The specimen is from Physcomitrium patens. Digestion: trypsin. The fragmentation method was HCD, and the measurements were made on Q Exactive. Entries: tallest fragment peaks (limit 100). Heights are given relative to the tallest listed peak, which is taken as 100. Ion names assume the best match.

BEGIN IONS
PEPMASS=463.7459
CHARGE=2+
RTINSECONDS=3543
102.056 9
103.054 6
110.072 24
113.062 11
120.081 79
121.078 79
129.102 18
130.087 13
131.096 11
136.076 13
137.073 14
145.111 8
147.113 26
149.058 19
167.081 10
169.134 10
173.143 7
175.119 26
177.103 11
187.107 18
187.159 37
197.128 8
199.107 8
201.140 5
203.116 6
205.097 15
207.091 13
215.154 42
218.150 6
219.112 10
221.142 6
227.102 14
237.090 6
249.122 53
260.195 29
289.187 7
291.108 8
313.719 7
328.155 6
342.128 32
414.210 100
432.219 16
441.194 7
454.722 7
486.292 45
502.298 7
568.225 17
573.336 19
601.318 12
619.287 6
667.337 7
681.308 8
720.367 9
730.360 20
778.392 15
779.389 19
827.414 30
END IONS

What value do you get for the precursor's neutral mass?
In daltons, 925.477, from (m/z − 1.00728) × 2.

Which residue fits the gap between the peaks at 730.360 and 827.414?
The match is proline (P): gap 97.054, residue mass 97.053.

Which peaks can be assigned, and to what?
mz,ion
147.113,y(1)
260.195,y(2)
486.292,y(4)
601.318,y(5)
730.360,y(6)
827.414,y(7)
414.210,y(7)^2
197.128,b(2)
441.194,b(4)
129.102,y(1)-H2O
130.087,y(1)-NH3
169.134,a(2)
342.128,internal PED
568.225,internal PEDPE
681.308,internal PEDPEI
102.056,E immonium

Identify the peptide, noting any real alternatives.
VPEDPEIK, very strong

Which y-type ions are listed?
y1, y2, y4, y5, y6 and y7.

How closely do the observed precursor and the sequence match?
Referenced to the computed m/z of 463.7451, the error is +1.7 ppm.

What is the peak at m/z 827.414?
m/z 827.414 is labelled y(7), which refers to the last 7 residues (PEDPEIK), charge 1+.

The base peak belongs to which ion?
m/z: 414.210 | Ion: y(7)^2 | Description: the last 7 residues (PEDPEIK), charge 2+